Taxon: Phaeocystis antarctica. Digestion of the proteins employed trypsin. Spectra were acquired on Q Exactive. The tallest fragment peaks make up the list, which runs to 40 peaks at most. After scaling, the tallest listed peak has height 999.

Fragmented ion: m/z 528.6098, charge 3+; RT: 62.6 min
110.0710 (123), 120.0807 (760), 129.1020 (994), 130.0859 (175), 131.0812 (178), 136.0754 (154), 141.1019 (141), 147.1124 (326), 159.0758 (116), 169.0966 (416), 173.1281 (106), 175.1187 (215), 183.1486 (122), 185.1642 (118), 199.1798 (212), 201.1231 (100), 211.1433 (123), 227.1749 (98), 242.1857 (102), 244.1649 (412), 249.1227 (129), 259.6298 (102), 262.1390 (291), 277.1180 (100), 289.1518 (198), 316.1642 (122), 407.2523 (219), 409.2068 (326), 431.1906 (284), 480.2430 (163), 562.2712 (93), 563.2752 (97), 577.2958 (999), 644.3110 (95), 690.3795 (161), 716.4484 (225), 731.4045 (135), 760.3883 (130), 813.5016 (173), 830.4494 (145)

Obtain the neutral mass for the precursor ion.
In daltons, 1582.808, from (m/z − 1.00728) × 3.

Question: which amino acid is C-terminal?
It is lysine (K).

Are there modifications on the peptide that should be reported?
Modified: yes (oxidation on M7).

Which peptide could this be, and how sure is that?
IKFEQTM[+15.9949]LPAFDK - 99%

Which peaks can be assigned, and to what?
577.2958 -> y5; 129.1020 -> y1-H2O; 120.0807 -> immonium F; 409.2068 -> y3; 147.1124 -> y1; 262.1390 -> y2; 431.1906 -> int PAFD; 289.1518 -> y5^2+; 130.0859 -> y1-NH3; 480.2430 -> y4; 690.3795 -> y6; 316.1642 -> int PAF; 242.1857 -> b2

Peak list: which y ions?
y1, y2, y3, y4, y5 and y6.

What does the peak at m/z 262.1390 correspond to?
m/z 262.1390 is identified as y2, representing the last 2 residues (DK), charge 1+.

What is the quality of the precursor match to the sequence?
Theoretical m/z 528.6094; mass error +0.7 ppm.

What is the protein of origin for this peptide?
Uncharacterized protein (PANT1444_LOCUS3472, A0A7S0E3T2), residues 207 to 219.